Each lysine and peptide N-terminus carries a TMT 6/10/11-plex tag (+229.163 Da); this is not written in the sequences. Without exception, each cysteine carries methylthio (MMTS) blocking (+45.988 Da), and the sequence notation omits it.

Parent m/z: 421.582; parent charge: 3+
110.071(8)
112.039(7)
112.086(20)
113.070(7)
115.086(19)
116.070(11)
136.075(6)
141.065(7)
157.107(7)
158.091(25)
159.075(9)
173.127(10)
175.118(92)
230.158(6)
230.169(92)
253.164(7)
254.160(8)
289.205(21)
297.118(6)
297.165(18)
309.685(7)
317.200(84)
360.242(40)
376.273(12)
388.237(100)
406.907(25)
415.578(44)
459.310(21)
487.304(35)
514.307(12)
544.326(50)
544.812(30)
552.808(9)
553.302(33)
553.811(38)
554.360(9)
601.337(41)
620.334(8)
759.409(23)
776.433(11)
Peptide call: SAVGTSSLRR
Est. probability: 0.99
Mods: only the fixed ones
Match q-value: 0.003
Order taken from the database: S6-R9
Assigned peaks:
- 112.086: Imm-R-NH3
- 141.065: GT-H2O internal
- 157.107: y1-H2O
- 158.091: y1-NH3
- 159.075: GT internal
- 175.118: y1
- 230.169: tag ion
- 289.205: a1
- 309.685: y5^2+
- 317.200: b1
- 360.242: a2
- 388.237: b2
- 415.578: precursor-H2O^3+
- 459.310: a3
- 487.304: b3
- 514.307: y4-NH3
- 544.326: b4
- 544.812: b9^2+
- 601.337: y5-NH3
- 759.409: y7-NH3
- 776.433: y7

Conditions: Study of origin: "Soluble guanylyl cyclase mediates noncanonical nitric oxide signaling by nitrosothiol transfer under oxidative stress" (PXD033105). Species listed for the study: Mus musculus and Rattus norvegicus. Protease used: trypsin. For these measurements the instrument was Q Exactive HF.